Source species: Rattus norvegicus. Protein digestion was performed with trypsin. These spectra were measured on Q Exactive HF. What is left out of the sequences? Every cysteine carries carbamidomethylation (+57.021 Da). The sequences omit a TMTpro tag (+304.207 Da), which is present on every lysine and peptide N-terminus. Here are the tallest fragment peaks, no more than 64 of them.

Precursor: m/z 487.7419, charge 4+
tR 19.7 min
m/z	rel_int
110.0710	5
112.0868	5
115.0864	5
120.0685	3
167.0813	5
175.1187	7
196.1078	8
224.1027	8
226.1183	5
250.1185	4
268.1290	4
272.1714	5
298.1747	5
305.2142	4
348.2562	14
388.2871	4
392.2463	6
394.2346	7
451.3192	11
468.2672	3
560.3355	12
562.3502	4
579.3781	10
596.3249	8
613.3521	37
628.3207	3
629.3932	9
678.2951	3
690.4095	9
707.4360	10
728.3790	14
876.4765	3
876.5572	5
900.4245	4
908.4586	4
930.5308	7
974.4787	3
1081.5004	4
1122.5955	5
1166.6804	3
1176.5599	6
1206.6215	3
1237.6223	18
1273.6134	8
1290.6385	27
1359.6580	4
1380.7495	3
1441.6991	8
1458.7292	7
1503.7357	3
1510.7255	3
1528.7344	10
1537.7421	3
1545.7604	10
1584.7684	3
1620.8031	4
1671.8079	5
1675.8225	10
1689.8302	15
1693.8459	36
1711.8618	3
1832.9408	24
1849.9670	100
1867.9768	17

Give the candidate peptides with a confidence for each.
SVS[Phospho]PHRGDDQGRPR (98%)

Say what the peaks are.
immonium H: 110.07
immonium R-NH3: 112.09
y1: 175.12
y2: 272.17
whole tag: 305.21
b1: 392.25
y4-NH3: 468.27
b3-H3PO4: 560.34
y5-NH3: 596.32
y5: 613.35
int. PHRGDD: 678.30
y6: 728.38
y8: 900.42
precursor(2+): 974.48
b8-H3PO4: 1122.60
y10-NH3: 1176.56
b9-H3PO4: 1237.62
y11-NH3: 1273.61
y11: 1290.64
y12-H3PO4: 1359.66
y13-H3PO4: 1458.73

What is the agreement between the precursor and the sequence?
That is an error of -0.6 ppm, since the calculated m/z is 487.7422.

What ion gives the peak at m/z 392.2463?
The peak at m/z 392.2463 belongs to b1, i.e. the first residue (S), charge 1+.

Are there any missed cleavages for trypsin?
1 skipped, after R6.

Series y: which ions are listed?
y1, y2, y5, y6, y8 and y11.